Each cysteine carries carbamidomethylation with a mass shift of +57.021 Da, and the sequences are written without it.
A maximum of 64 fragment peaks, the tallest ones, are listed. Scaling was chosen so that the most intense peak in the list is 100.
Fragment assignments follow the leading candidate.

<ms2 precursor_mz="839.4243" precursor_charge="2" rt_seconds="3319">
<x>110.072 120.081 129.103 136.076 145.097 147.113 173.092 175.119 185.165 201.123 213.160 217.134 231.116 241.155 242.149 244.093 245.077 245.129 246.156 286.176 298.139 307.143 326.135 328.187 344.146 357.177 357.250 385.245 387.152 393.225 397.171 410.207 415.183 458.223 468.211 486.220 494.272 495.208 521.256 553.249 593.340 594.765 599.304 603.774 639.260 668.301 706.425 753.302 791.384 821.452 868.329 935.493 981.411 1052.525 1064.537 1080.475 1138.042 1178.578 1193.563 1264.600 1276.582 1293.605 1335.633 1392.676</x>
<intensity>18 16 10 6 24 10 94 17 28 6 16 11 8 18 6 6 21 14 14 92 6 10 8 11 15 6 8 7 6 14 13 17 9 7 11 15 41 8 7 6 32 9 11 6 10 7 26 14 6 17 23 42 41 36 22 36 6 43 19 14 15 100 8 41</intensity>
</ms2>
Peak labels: y11 (1293.605), b2 (173.092), b3 (286.176), y10 (1178.578), y8 (935.493), y12 (1392.676), y4 (494.272), y5 (593.340), internal LV-CO (185.165), y6 (706.425), a2 (145.097), y9 (1064.537), y1 (175.119), y7 (821.452), F immonium (120.081), internal LV (213.160), y11-NH3 (1276.582), y3 (393.225), y2 (246.156), internal LVD (328.187), a4 (357.250), b4 (385.245), internal VT (201.123), internal NE (244.093)
Assignment: TALVDNENDIVTFAR - 0.99
PTMs: none
Elemental formula: C72H116N20O26
Calculated monoisotopic mass: 1676.8370 Da
Precursor error: -1.7 ppm
Explained intensity: 59%
Bonds covered: 13 of 14
Observed mass: 1676.834 Da
Cleavage: one end was not made by the enzyme

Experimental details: Protein digestion was performed with trypsin. Instrument of acquisition: Q Exactive HF.